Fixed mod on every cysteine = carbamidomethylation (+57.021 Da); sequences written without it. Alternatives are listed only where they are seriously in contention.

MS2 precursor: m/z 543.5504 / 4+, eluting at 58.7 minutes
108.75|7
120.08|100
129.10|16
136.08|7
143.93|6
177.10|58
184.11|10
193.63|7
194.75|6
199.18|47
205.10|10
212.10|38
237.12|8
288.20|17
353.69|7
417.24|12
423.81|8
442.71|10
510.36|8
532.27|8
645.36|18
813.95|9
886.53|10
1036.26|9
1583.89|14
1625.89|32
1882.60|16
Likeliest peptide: IIGFDPNVEGKDKILDEIR
Confidence: 90%
Mods: none | Calculated mass: 2170.1634 Da | Matched intensity: 72% | Backbone bonds with an ion: 6 of 18 | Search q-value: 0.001 | Protein: 2',3'-cyclic-nucleotide 2'-phosphodiesterase/3'-nucleotidase (HMPREF9195_00555, A0AA87TFS9) | Location: 591-609 | Observed mass: 2170.172 Da
Interpreted peaks:
ion	m/z
y2	288.20
y3	417.24
y4	532.27
y5	645.36
y7	886.53
y14	1625.89
a2	199.18
int GF-CO	177.10
int PN-CO	184.11
int GF	205.10
int PN	212.10
imm F	120.08

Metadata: The peptides result from digestion with trypsin. Data acquired on Q Exactive.